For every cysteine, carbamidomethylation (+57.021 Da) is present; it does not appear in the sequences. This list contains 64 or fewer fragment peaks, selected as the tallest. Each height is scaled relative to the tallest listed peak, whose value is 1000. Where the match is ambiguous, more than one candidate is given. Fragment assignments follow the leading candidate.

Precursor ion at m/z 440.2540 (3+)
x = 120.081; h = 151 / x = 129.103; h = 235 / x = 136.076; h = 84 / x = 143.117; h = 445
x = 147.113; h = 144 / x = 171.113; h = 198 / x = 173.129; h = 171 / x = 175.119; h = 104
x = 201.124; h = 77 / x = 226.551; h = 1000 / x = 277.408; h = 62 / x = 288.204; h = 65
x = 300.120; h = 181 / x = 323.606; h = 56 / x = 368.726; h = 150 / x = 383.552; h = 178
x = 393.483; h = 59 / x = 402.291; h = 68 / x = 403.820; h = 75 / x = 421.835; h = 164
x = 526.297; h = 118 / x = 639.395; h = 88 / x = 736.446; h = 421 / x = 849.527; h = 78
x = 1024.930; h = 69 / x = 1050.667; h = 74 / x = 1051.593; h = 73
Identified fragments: 143.12 [a2+]; 171.11 [b2+]; 175.12 [y1+]; 288.20 [y2+]; 300.12 [internal-PSD]; 368.73 [y6++]; 383.55 [y10+++]; 526.30 [y9++]; 639.40 [y5+]; 736.45 [y6+]; 849.53 [y7+]; 1051.59 [y9+]
Ranked matches:
1. VAPSDLPTHLIR (confidence 99%)
Modifications: none
Formula: C59H99N17O17
Calculated mass: 1317.7405 Da
Precursor error: -0.2 ppm
Share of listed intensity explained: 46%
Residues whose order the peaks leave open: V1-A2, S4-D5, T8-L10

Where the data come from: Origin (species): Fomitopsis pinicola. Proteolysis was carried out with trypsin. Note that the instrument was Orbitrap Exploris 480.